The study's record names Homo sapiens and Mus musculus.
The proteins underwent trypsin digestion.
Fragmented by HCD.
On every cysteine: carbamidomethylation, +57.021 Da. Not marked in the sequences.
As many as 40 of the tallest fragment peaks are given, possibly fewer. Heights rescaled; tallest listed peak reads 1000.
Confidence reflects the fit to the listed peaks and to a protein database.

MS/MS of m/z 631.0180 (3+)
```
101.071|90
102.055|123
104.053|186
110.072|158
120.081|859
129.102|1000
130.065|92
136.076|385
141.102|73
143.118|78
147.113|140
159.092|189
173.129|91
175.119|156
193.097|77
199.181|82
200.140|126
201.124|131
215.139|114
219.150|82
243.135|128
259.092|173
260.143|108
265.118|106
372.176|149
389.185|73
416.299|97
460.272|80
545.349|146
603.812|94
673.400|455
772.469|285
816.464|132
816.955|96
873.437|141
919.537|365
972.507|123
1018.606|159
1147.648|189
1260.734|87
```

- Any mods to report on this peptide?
  The answer is no.

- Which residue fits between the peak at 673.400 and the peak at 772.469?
  The distance between the peaks is 99.069, which fits the residue mass of valine (V), 99.068.

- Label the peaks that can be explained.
  - 147.11: y1+ +K
- 416.30: y3+ +LR
- 673.40: y5+ +QE
- 772.47: y6+ +V
- 919.54: y7+ +F
- 460.27: y7++
- 1018.61: y8+ +V
- 1147.65: y9+ +E
- 1260.73: y10+ +I
- 260.14: b2+ +MK
- 389.19: b3+ +E
- 873.44: b7+
- 972.51: b8+ +V
- 129.10: y1-H2O+
- 200.14: y3-NH3++
- 215.14: int(EI-CO)
- 243.14: int(EI)
- 259.09: int(EE)
- 372.18: int(EEI)
- 101.07: immonium Q
- 102.06: immonium E
- 104.05: immonium M
- 120.08: immonium F

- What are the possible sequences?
  MKEEIIEVFVQELRK
Estimated confidence: firm

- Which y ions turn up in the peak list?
  y1, y3, y5, y6, y7, y8, y9 and y10.

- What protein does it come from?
  Vasodilator-stimulated phosphoprotein (Vasp, P70460, Mus musculus), residues 357 to 371.

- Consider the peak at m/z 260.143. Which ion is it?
  The annotation at m/z 260.143 is b2+, which stands for the first 2 residues (MK), charge 1+.

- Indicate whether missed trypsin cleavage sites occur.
  After K2 and R14; 2 in total.